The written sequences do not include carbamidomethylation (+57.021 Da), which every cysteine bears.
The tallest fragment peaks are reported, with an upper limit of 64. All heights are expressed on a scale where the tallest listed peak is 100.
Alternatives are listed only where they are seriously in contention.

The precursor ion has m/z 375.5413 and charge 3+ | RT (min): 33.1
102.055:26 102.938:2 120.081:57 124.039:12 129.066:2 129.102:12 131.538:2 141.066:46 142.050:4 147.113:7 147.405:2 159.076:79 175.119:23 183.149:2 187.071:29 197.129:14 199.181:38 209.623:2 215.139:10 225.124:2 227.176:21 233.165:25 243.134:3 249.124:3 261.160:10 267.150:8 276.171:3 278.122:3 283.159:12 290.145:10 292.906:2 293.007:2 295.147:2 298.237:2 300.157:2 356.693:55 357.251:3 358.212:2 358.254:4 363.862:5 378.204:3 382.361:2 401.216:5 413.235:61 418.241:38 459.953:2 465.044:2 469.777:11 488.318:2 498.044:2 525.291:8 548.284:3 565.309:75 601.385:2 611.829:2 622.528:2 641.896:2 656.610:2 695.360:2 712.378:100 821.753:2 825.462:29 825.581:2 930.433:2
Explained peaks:
102.055 immonium E
120.081 immonium F
159.076 a2
175.119 y1
187.071 b2
199.181 IL-CO internal
209.623 y3(2+)
215.139 EI-CO internal
225.124 EI-H2O internal
227.176 IL internal
233.165 LF-CO internal
243.134 EI internal
261.160 LF internal
267.150 FF-CO internal
276.171 FK internal
283.159 y4(2+)
290.145 y2
295.147 FF internal
300.157 b3
356.693 y5(2+)
401.216 y3-NH3
413.235 b4
418.241 y3
469.777 y7(2+)
525.291 y8-H2O(2+)
548.284 y4-NH3
565.309 y4
712.378 y5
825.462 y6
Top hit: GEILFFKDR
Assignment confidence: 0.99
Chemical formula: C53H81N13O14
Calculated monoisotopic mass: 1123.6026 Da
Precursor error: -0.5 ppm
Intensity explained: 83%
From protein: Neutrophil collagenase (MMP8, P22894)
Taxon: Homo sapiens
Observed mass: 1123.602 Da
Order not fixed by the main ion series: G1-E2

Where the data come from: Sample: Homo sapiens. Protease used: trypsin. Method used for fragmentation: HCD.